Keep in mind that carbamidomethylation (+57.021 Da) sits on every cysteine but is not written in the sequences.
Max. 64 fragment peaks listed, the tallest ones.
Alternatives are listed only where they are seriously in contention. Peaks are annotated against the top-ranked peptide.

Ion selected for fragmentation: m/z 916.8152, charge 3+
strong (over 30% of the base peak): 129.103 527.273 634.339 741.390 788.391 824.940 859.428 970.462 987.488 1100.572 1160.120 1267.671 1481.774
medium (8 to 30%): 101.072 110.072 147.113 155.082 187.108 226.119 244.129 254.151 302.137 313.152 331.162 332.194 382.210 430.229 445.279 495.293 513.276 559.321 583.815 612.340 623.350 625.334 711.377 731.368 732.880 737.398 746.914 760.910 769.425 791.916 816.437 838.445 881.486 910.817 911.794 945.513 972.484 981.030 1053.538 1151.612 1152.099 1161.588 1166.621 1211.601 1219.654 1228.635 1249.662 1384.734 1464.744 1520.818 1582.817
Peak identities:
m/z 101.072: immonium Q
m/z 110.072: immonium H
m/z 129.103: y1-H2O
m/z 147.113: y1
m/z 155.082: internal PG
m/z 187.108: b2
m/z 244.129: internal DK
m/z 254.151: internal PGV
m/z 302.137: b3
m/z 313.152: internal SDK-H2O
m/z 331.162: internal SDK
m/z 332.194: y3
m/z 382.210: internal PGVQ
m/z 430.229: b4
m/z 445.279: y4
m/z 495.293: internal PGVQL
m/z 559.321: y5
m/z 583.815: b10²⁺
m/z 623.350: internal PGVQLQ
m/z 625.334: b11-H2O²⁺
m/z 634.339: b11²⁺
m/z 711.377: b13²⁺
m/z 731.368: y7
m/z 732.880: y15-NH3²⁺
m/z 737.398: internal PEFLHL
m/z 741.390: y15²⁺
m/z 760.910: b14²⁺
m/z 788.391: y8
m/z 791.916: y16²⁺
m/z 816.437: y23³⁺
m/z 824.940: b15²⁺
m/z 859.428: y9
m/z 881.486: b16²⁺
m/z 910.817: precursor-H2O³⁺
m/z 945.513: b17²⁺
m/z 970.462: y10-NH3
m/z 981.030: b18²⁺
m/z 987.488: y10
m/z 1053.538: b9
m/z 1100.572: y11
m/z 1160.120: y22²⁺
m/z 1166.621: b10
m/z 1211.601: y12-NH3
m/z 1228.635: y12
m/z 1249.662: b11-H2O
m/z 1267.671: b11
m/z 1464.744: y15-NH3
m/z 1481.774: y15
m/z 1520.818: b14
m/z 1582.817: y16
Possible peptides:
* VSDKPEFLHLTPGVQLQAGGDNLGQK - firm
Precursor mass error: -0.2 ppm | Share of listed intensity explained: 87% | Bond coverage: 17 of 25 | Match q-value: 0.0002

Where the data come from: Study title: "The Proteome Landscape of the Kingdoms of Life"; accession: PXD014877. The protease used was trypsin. MS/MS on Q Exactive, fragmentation by HCD.